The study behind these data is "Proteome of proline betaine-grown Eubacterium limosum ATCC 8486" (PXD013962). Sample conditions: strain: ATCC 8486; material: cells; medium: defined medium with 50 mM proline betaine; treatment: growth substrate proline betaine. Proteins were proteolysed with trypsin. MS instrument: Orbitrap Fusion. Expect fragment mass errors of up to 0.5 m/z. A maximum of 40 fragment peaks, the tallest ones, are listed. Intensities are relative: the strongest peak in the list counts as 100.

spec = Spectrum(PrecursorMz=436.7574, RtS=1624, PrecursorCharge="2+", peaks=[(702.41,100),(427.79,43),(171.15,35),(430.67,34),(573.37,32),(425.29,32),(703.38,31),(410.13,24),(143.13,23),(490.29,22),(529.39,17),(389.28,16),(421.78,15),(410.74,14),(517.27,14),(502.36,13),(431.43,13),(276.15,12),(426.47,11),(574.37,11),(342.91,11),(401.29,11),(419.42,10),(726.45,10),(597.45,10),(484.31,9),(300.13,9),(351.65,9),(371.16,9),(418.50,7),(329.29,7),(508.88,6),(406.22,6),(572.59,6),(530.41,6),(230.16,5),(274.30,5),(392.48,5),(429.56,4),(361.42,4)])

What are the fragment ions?
y2 +EK 276.15, y3 +L 389.28, y4 +I 502.36, y5 +A 573.37, y6 +E 702.41, y6++ 351.65, b2 +GL 171.15, b3 +E 300.13, b4 +A 371.16, b5 +I 484.31, b6 +L 597.45, b7 +E 726.45, y6-H2O++ 342.91, a2 143.13, prec-H2O++ 427.79, y5 isotope 574.37, y6 isotope 703.38

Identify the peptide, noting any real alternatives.
  GLEAILEK | 99%